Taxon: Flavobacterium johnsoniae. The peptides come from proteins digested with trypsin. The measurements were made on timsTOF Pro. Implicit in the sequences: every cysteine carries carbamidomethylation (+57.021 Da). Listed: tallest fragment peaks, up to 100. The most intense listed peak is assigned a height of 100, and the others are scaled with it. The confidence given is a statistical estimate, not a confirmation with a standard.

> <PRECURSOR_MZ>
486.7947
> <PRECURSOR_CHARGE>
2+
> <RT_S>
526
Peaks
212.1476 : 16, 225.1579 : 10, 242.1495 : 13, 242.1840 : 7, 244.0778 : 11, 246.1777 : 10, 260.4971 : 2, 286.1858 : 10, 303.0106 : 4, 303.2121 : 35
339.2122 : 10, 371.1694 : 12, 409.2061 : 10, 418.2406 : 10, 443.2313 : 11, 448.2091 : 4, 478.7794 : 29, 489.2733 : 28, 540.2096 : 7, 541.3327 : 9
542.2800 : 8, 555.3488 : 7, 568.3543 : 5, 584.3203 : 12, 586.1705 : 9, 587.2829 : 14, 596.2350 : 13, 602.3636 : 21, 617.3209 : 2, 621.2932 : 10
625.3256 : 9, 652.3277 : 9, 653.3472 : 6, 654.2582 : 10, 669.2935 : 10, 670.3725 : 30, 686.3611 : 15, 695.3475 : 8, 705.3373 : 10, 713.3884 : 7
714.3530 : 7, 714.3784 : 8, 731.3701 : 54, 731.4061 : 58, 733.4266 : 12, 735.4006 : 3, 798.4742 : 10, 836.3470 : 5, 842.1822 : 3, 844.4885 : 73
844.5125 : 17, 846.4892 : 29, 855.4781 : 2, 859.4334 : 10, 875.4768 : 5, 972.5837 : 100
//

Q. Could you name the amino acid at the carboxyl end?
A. R, arginine.

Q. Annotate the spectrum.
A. 303.2121 y2 +KR, 418.2406 y3 +D, 489.2733 y4 +A, 602.3636 y5 +I, 731.4061 y6 +E, 844.4885 y7 +I, 242.1840 b2 +KI, 555.3488 b5 +EIA, 670.3725 b6 +D, 798.4742 b7 +K, 286.1858 y2-NH3, 713.3884 y6-H2O, 714.3784 y6-NH3, 225.1579 b2-NH3, 653.3472 b6-NH3, 972.5837 prec

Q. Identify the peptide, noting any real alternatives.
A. KIEIADKR
Chance of being right: 99%